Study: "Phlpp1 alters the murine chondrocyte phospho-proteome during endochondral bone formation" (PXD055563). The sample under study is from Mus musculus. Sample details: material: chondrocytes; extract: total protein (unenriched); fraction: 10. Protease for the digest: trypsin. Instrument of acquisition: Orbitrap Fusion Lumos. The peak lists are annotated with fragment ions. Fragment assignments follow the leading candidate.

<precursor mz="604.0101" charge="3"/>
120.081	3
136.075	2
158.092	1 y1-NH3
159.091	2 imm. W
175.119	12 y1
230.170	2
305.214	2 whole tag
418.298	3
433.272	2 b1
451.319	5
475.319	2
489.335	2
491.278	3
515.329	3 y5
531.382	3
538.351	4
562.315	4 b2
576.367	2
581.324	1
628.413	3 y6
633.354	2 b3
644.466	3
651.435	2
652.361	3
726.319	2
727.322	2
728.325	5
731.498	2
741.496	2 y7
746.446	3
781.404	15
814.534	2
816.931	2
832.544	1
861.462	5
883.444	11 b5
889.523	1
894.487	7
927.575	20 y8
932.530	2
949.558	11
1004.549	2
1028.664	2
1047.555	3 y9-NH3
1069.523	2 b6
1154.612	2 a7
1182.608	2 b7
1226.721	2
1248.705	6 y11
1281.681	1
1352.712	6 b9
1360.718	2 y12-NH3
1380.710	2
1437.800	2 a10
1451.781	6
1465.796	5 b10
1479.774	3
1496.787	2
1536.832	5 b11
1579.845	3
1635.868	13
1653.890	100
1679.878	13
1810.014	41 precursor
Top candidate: [+304.2071]-QEAIDWLLGLAVR plus a sodium ion in place of a proton (+21.982 Da), site not determined (confidence 0.90)
Taxon: Mus musculus | Neutral mass: 1809.008 Da